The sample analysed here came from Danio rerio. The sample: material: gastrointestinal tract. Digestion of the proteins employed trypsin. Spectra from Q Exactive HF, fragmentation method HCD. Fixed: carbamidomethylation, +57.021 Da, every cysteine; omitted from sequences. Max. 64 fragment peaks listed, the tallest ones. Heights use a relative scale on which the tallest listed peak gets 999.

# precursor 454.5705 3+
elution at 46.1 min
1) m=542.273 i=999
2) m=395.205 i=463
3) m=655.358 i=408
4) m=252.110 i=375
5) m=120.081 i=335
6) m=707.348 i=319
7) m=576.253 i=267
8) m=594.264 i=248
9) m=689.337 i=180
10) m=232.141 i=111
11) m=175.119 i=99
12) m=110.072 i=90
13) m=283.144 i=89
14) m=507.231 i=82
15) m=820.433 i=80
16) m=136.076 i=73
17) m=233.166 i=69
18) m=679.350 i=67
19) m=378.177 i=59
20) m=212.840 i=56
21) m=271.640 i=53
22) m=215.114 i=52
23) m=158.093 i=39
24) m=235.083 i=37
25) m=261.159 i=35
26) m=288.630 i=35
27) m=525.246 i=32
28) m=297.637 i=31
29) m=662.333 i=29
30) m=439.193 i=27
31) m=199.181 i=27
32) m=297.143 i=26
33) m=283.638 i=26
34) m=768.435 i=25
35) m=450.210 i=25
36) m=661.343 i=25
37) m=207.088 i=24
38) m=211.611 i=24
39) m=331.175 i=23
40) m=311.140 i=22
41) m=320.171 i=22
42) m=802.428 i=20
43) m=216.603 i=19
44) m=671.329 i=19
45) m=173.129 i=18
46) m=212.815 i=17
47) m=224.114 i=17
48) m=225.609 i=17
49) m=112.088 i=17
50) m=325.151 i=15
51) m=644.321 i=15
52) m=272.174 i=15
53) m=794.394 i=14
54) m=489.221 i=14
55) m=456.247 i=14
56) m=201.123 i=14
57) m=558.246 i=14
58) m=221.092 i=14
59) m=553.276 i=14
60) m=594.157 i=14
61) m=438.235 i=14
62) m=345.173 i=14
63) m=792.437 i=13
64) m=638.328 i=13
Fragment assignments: 175.12: y(1); 232.14: y(2); 395.21: y(3); 542.27: y(4); 271.64: y(4)++; 655.36: y(5); 768.44: y(6); 252.11: b(2); 450.21: b(4); 225.61: b(4)++; 507.23: b(5); 594.26: b(6); 297.64: b(6)++; 707.35: b(7); 820.43: b(8); 158.09: y(1)-NH3; 215.11: y(2)-NH3; 378.18: y(3)-NH3; 525.25: y(4)-NH3; 638.33: y(5)-NH3; 235.08: b(2)-NH3; 216.60: b(4)-H2O++; 489.22: b(5)-H2O; 576.25: b(6)-H2O; 288.63: b(6)-H2O++; 689.34: b(7)-H2O; 345.17: b(7)-H2O++; 802.43: b(8)-H2O; 224.11: a(2); 679.35: a(7); 792.44: a(8); 173.13: internal SL-CO; 201.12: internal SL; 221.09: internal YG; 233.17: internal LF-CO; 261.16: internal LF; 283.14: internal FY-CO; 311.14: internal FY; 456.25: internal PTGSL; 110.07: H immonium; 112.09: R-NH3 immonium; 120.08: F immonium; 136.08: Y immonium
Assignment: HNPTGSLLFYGR (0.99)
Mods: none
Chemical formula: C62H92N18O17
Error: +0.7 ppm
Intensity explained: 92%
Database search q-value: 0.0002
Protein match: Serpin B6 (serpinb1l3, Q7T309)
Residues: 365-376
Organism: Danio rerio
Residues the ladder does not order: H1-N2, P3-T4